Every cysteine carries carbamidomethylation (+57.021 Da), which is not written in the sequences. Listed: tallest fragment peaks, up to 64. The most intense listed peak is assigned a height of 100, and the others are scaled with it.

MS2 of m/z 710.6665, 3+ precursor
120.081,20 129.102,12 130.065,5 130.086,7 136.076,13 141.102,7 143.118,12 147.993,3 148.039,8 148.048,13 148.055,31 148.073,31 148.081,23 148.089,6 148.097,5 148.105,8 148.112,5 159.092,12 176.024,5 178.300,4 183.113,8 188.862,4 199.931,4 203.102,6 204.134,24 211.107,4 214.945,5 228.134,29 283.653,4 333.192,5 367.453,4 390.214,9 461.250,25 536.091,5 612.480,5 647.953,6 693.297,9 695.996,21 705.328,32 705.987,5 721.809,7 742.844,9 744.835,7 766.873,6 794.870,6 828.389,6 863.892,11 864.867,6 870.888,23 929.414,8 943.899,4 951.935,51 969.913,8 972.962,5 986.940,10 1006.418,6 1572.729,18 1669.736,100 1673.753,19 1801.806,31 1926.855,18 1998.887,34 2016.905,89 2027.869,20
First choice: INPCGYAGM(+15.99)EM(+15.99)AKITQWK
Probability: 0.90
Monoisotopic mass: 2128.9744 Da | Mass error: +1.5 ppm | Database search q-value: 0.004 | Measured neutral mass: 2128.978 Da | Order not fixed by the main ion series: P3-G5, Y6-T15, W17-K18
Annotation: 333.19 y2, 461.25 y3, 794.87 y13++, 951.94 y16++, 2016.91 y17, 228.13 b2, 1669.74 b15, 129.10 y1-H2O, 130.09 y1-NH3, 1998.89 y17-H2O, 211.11 b2-NH3, 136.08 imm(Y), 159.09 imm(W)

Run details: Cleaved with trypsin. Run on Orbitrap Fusion Lumos. The peak lists were processed by MaxQuant, which moves fragments of known charge to their 1+ m/z.